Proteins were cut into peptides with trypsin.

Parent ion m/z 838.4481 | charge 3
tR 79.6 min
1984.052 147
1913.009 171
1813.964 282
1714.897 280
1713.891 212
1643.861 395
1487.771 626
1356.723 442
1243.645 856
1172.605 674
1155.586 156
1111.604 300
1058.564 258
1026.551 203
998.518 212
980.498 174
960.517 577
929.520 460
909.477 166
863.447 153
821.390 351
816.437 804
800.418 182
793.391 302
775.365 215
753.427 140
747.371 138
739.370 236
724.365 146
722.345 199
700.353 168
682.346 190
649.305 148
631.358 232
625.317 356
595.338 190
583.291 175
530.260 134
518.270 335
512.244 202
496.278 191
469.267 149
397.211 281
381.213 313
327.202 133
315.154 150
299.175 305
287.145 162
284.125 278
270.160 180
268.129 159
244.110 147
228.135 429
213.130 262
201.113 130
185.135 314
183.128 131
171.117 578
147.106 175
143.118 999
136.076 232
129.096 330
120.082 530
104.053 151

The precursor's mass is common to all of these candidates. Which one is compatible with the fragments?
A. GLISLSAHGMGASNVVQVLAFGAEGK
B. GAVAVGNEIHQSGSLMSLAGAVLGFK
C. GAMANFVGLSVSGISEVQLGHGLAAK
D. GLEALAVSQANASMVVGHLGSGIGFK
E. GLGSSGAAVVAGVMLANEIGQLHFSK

GLGSSGAAVVAGVMLANEIGQLHFSK, option E.

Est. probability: 99%
Peak labels: 104.05 immonium M, 120.08 immonium F, 143.12 a2, 228.14 b3, 327.20 int. VVAG, 381.21 y3, 512.24 b7-H2O, 518.27 y4, 530.26 b7, 583.29 b8-H2O, 631.36 y5, 682.35 b9-H2O, 700.35 b9, 816.44 y7, 909.48 b12-H2O, 929.52 y8, 1026.55 b13, 1058.56 y9, 1155.59 y10-NH3, 1172.61 y10, 1243.65 y11, 1356.72 y12, 1487.77 y13, 1643.86 y15, 1714.90 y16, 1813.96 y17, 1913.01 y18, 1984.05 y19